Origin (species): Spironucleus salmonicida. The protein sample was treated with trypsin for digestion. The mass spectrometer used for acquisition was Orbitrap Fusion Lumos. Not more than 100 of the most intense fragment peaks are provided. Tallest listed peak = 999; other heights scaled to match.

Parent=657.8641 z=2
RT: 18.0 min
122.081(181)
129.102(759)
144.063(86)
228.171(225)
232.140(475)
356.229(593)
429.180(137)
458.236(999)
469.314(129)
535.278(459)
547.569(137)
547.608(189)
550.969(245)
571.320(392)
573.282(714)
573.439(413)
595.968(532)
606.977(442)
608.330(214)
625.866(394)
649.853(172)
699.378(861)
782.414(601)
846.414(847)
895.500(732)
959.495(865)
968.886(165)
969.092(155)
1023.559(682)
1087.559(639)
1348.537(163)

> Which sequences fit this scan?
#1 VKQLM[Oxidation]GALPEGR [near certain, 99%]

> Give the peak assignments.
232.14 → y2 +GR
458.24 → y4 +PE
571.32 → y5 +L
699.38 → y7 +GA
846.41 → y8 +M[Oxidation]
959.50 → y9 +L
1087.56 → y10 +Q
608.33 → y11(2+) +K
228.17 → b2 +VK
356.23 → b3 +Q
469.31 → b4 +L
782.41 → y8-CH4SO
895.50 → y9-CH4SO
1023.56 → y10-CH4SO
535.28 → y10-H2O(2+)
625.87 → precursor-CH4SO(2+)

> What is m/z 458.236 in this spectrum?
m/z 458.236 corresponds to y4, i.e. the last 4 residues (PEGR), charge 1+.

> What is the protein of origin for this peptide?
Uncharacterized protein (SS50377_11905, V6LUQ4), residues 278 to 289.

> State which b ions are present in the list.
b2, b3 and b4.

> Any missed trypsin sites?
The chain stayed uncut after K2, which makes 1.